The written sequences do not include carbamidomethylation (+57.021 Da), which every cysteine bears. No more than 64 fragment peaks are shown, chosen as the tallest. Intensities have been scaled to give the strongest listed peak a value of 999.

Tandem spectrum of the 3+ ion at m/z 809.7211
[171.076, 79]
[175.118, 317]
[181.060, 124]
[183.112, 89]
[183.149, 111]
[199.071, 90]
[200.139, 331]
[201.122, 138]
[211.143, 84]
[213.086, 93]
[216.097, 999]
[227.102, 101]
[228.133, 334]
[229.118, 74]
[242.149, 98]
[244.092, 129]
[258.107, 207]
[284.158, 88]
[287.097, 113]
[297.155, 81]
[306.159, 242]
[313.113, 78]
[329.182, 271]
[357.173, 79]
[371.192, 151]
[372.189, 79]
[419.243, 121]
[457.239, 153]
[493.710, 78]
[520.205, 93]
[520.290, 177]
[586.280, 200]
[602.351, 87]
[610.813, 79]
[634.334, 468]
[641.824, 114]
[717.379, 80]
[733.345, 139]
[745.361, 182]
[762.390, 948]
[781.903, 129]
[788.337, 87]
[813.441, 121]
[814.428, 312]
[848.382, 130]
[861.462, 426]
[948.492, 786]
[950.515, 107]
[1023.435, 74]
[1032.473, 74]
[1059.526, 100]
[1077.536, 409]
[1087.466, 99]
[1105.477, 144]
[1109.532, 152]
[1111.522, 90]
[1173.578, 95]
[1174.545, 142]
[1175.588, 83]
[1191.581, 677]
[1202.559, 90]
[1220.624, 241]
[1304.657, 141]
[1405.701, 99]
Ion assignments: 175.118: y1; 306.159: y2; 419.243: y3; 520.290: y4; 634.334: y5; 762.390: y6; 861.462: y7; 948.492: y8; 1077.536: y9; 1191.581: y10; 1304.657: y11; 1405.701: y12; 216.097: b2; 329.182: b3; 457.239: b4; 586.280: b5; 733.345: b6; 848.382: b7; 745.361: y6-NH3; 1059.526: y9-H2O; 1173.578: y10-H2O; 1174.545: y10-NH3; 199.071: b2-NH3; 1105.477: b10-H2O; 200.139: LN-CO internal; 228.133: LN internal; 242.149: QI internal; 244.092: NE internal; 258.107: QE internal; 357.173: LNE internal; 371.192: IQE internal; 520.205: QEFD internal
Top hit: SQIQEFDSSTLNESVQNTIMR
ID confidence: secure, 99%
Also possible: none
Modifications: none
Monoisotopic mass: 2426.1384 Da
Precursor mass error: +1.3 ppm
Bond coverage: 18 of 20
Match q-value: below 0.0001
Organism: Canis lupus
Precursor neutral mass: 2426.141 Da
Residues the ladder does not order: S1-Q2

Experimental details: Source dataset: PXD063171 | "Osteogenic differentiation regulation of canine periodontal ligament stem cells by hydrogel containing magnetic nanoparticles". The sample analysed here came from Canis lupus lupus. Conditions of this sample: material: periodontal ligament stem cells. Protein cleavage by trypsin. Recorded on Q Exactive.